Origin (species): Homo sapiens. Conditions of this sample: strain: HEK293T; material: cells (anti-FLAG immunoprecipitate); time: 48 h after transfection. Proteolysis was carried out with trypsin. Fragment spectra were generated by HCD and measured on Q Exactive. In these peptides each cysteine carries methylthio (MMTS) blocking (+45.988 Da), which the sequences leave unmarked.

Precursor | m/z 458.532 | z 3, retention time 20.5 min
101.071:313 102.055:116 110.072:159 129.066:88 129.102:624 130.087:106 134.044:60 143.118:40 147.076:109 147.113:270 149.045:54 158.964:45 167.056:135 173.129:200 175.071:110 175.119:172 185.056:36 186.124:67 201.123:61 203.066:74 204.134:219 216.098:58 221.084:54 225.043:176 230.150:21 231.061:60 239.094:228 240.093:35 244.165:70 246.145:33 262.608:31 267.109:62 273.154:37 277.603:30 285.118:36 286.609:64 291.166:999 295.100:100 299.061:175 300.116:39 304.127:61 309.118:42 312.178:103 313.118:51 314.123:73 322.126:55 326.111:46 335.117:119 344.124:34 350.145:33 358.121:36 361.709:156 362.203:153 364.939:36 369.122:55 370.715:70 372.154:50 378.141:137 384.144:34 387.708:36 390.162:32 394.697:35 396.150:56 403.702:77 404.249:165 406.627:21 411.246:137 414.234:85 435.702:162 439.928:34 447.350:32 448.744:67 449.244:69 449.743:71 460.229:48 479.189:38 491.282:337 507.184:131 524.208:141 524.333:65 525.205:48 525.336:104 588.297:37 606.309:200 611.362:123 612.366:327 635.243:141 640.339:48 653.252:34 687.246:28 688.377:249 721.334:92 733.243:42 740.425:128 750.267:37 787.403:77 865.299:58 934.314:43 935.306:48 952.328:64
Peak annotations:
ion	m/z
y1 +K	147.11
y2 +G	204.13
y3 +S	291.17
y4 +I	404.25
y5 +S	491.28
y5²⁺	246.15
y6 +D	606.31
y7 +N[+0.9840]	721.33
b3 +EEH	396.15
b5 +EQ	653.25
y1-H2O	129.10
y1-NH3	130.09
y2-H2O	186.12
y3-H2O	273.15
y6-H2O	588.30
b3-H2O	378.14
b4-H2O	507.18
b5-H2O	635.24
b6-H2O	750.27
b7-H2O	865.30
b8-H2O	952.33
a1	102.06
internal-EHEQ	524.21
immonium Q	101.07
immonium H	110.07
Candidate peptides: {"EEHEQN[+0.9840]DSISGK": 0.99}
Theoretical neutral mass: 1372.5743 Da | Backbone bonds with an ion: 8 of 11 | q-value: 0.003 | Protein match: PHD finger protein 3 (PHF3, Q92576) | Observed mass: 1372.574 Da